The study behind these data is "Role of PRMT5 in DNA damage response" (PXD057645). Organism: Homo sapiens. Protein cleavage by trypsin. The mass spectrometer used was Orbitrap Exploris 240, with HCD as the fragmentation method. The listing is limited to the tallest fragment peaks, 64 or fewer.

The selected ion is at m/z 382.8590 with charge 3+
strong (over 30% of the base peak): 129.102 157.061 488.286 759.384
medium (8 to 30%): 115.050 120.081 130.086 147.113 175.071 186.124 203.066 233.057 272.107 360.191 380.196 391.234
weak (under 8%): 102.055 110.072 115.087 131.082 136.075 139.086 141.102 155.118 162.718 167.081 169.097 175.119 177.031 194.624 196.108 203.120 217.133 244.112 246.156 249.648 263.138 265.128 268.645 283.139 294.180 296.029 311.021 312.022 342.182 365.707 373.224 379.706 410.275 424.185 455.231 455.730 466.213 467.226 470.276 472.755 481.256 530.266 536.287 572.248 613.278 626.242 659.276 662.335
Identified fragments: 147.113: y1 +K, 294.180: y2 +F, 391.234: y3 +P, 488.286: y4 +P, 662.335: y5 +C[Propionamide], 759.384: y6 +P, 380.196: y6++, 472.755: y8++ +GK, 530.266: y9++ +D, 203.066: b2 +SD, 659.276: b6, 129.102: y1-H2O, 130.086: y1-NH3, 373.224: y3-H2O, 470.276: y4-H2O, 467.226: b5-H2O, 175.071: a2, 342.182: internal-PPF, 466.213: internal-PC[Propionamide]PP, 613.278: internal-PC[Propionamide]PPF, 120.081: imm F
Proposed peptides: {"SDGKPC[Propionamide]PPFK": "highly likely, 90%"}
PTMs: propionamide on C6; Formula: C51H79N13O15S; Calculated mass: 1145.5539 Da; Explained intensity: 60%; Backbone bonds with an ion: 8 of 9; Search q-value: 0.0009; Protein match: Replication factor C subunit 4 (RFC4, P35249); Residues: 136-145